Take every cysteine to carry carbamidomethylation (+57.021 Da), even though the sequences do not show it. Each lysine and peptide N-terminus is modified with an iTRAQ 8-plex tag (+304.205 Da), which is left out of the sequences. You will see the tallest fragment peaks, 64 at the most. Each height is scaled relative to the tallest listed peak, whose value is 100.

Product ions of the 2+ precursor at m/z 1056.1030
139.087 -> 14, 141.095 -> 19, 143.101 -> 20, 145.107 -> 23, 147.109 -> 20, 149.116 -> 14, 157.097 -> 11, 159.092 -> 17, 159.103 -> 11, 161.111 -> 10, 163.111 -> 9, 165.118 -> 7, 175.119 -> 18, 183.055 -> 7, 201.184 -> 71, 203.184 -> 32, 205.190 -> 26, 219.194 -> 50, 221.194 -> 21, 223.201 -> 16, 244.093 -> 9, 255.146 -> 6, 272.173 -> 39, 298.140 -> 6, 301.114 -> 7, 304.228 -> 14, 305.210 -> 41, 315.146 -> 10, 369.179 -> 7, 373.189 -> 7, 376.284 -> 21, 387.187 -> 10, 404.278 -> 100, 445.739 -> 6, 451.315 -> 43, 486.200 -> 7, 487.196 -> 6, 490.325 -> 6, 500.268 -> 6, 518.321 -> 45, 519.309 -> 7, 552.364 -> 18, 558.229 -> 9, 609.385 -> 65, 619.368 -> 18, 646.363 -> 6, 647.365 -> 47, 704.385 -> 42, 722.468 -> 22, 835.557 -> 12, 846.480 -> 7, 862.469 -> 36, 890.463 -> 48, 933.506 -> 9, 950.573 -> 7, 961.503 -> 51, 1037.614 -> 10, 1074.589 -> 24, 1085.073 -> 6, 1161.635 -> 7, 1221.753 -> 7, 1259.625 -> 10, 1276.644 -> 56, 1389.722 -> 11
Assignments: {"451.315": "y1", "552.364": "y2", "609.385": "y3", "722.468": "y4", "835.557": "y5", "950.573": "y6", "1037.614": "y7", "519.309": "y7(2+)", "404.278": "b1", "518.321": "b2", "647.365": "b3", "704.385": "b4", "890.463": "b5", "961.503": "b6", "1074.589": "b7", "1276.644": "b9", "1389.722": "b10", "1259.625": "b9-NH3", "376.284": "a1", "490.325": "a2", "619.368": "a3", "862.469": "a5", "933.506": "a6", "244.093": "int NE", "301.114": "int NEG", "315.146": "int GWA", "387.187": "int ALSD", "159.092": "imm W", "305.210": "whole tag"}
Candidates: {"VNEGWALSDIIGTK": "very strong, 99%"}
Mods: only the fixed ones
Chemical formula: C81[13C]14H155N23[15N]2O28
Monoisotopic mass: 2110.1884 Da
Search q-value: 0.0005
Stretches of unproven order: none

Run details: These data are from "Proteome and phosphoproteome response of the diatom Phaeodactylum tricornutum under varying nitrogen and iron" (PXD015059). Sample from Phaeodactylum tricornutum. Experimental condition: material: cells. Protease: trypsin. Data acquired on LTQ Orbitrap Velos.